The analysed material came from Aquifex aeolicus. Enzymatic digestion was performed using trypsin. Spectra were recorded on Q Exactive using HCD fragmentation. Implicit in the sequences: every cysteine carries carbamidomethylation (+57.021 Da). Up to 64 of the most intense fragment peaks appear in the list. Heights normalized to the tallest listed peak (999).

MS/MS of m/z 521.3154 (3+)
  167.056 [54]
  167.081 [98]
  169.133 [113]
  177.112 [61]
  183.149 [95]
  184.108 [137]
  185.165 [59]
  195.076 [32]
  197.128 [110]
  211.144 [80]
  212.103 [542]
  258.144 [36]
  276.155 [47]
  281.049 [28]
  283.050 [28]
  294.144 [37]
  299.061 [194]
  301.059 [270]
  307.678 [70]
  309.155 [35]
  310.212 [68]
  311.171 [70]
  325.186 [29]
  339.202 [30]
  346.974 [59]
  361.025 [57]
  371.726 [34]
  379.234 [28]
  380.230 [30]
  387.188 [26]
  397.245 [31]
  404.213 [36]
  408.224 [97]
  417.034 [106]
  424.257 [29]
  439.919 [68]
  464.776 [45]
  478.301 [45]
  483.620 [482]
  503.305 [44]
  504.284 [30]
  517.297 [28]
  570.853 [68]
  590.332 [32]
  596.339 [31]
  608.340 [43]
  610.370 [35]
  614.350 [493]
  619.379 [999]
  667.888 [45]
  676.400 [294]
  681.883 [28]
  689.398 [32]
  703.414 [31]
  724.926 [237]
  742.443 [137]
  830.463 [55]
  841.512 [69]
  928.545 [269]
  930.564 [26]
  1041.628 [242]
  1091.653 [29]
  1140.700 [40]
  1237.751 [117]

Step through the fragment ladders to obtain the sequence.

The precursor sits at m/z 521.3154 with charge 3+, so the neutral mass is 1560.924 Da.

Starting from water plus a proton (19.018), the y series reads from the C-terminus:
y2 276.155: +257.137 = perhaps E + K, or R + T (order unknown)
y3 404.213: +128.058 = Q
y4 517.297: +113.084 = L/I
y5 614.350: +97.053 = P
y6 742.443: +128.093 = K
y7 841.512: +99.069 = V
y8 928.545: +87.033 = S
y9 1041.628: +113.083 = L/I
y10 1140.700: +99.072 = V
y11 1237.751: +97.051 = P
Delta (MH+ - last y): 324.18 = a gap, not read here

The b series goes from the N-terminus, and its starting value is a proton (1.007):
b2 211.144: +210.137 = perhaps L/I + P (order unknown)
b3 325.186: +114.042 = N

So far the sequence reads [gap 210.137]NPVLSVKPLQ[gap 257.137], with masses in place of the unread parts. L = Leu or Ile.

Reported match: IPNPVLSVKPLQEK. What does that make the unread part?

- IP: calculated 210.137, observed 210.137
- EK: calculated 257.138, observed 257.137
Total: 1560.924 Da calculated, 1560.924 Da from the precursor.

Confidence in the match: almost certain, 99%
Assigned peaks: 169.133 [internal PV-CO], 183.149 [a2], 184.108 [internal PN-CO], 197.128 [internal PV], 211.144 [b2], 212.103 [internal PN], 258.144 [y2-H2O], 276.155 [y2], 307.678 [y5²⁺], 309.155 [internal PNP], 310.212 [internal PVL], 311.171 [internal NPV], 325.186 [b3], 339.202 [internal PLQ], 371.726 [y6²⁺], 387.188 [y3-NH3], 397.245 [internal PVLS], 404.213 [y3], 408.224 [internal PNPV], 424.257 [internal NPVL], 464.776 [y8²⁺], 483.620 [y13³⁺], 504.284 [b5-NH3], 517.297 [y4], 570.853 [y10²⁺], 596.339 [y5-H2O], 608.340 [internal PNPVLS], 610.370 [y11-H2O²⁺], 614.350 [y5], 619.379 [y11²⁺], 667.888 [y12-NH3²⁺], 676.400 [y12²⁺], 703.414 [b7-H2O], 724.926 [y13²⁺], 742.443 [y6], 841.512 [y7], 928.545 [y8], 1041.628 [y9], 1140.700 [y10], 1237.751 [y11]